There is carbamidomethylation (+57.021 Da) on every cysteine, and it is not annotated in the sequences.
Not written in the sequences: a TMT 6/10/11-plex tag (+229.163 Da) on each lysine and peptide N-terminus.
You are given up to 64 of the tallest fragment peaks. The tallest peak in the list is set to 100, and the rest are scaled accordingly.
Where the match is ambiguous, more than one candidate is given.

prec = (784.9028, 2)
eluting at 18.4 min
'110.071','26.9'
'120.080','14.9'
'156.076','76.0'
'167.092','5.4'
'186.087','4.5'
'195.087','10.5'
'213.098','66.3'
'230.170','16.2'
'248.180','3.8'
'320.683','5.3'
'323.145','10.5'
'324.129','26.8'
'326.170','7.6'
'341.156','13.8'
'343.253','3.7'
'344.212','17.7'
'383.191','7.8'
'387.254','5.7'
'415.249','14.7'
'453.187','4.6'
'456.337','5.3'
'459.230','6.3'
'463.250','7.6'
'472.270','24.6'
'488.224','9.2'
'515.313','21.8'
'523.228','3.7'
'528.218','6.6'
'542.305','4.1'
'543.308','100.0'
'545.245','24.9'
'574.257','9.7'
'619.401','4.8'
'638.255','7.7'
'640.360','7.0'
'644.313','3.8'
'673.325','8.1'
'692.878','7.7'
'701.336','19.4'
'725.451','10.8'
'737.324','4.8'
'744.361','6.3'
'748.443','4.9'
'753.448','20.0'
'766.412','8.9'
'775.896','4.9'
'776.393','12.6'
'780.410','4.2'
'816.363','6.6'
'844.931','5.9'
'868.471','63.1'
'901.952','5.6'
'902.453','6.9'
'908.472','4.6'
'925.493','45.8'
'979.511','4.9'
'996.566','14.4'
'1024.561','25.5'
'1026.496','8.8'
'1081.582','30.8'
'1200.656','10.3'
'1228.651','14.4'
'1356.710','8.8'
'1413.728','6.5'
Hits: {"NAGAPIDGVGFQGH": "confident, 99%"}
PTMs: only the fixed ones
Formula: C66[13C]4H106N19[15N]O21
Error: -2.3 ppm
Bond coverage: 13 of 13
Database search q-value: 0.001
Protein match: Beta-xylanase (CTHT_0050050, G0SBF1)
Species: Chaetomium thermophilum
Specificity: one end was not made by the enzyme
Interpreted peaks: 156.08 [y1]; 213.10 [y2]; 341.16 [y3]; 488.22 [y4]; 545.25 [y5]; 644.31 [y6]; 701.34 [y7]; 816.36 [y8]; 1026.50 [y10]; 344.21 [b1]; 415.25 [b2]; 472.27 [b3]; 543.31 [b4]; 640.36 [b5]; 753.45 [b6]; 868.47 [b7]; 925.49 [b8]; 1024.56 [b9]; 1081.58 [b10]; 1228.65 [b11]; 1356.71 [b12]; 1413.73 [b13]; 195.09 [y2-18]; 323.15 [y3-18]; 324.13 [y3-17]; 528.22 [y5-17]; 908.47 [b8-17]; 387.25 [a2]; 515.31 [a4]; 725.45 [a6]; 996.57 [a9]; 1200.66 [a11]; 775.90 [p-18^2+]; 776.39 [p-17^2+]; 186.09 [int(QG)]; 326.17 [int(PID)]; 383.19 [int(PIDG)]; 110.07 [Imm-H]; 120.08 [Imm-F]; 230.17 [tag ion]

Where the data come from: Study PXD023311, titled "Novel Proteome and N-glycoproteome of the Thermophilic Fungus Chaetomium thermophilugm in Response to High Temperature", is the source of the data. This one is from Thermochaetoides thermophila. The sample: strain: CGMCC 3.17990; material: mycelium; medium: CCM medium; time: 3 days growth; temperature: 30, 50 and 55 °C mixed in one TMT set; fraction: 14. The protease used was trypsin. Setup: Q Exactive Plus, HCD.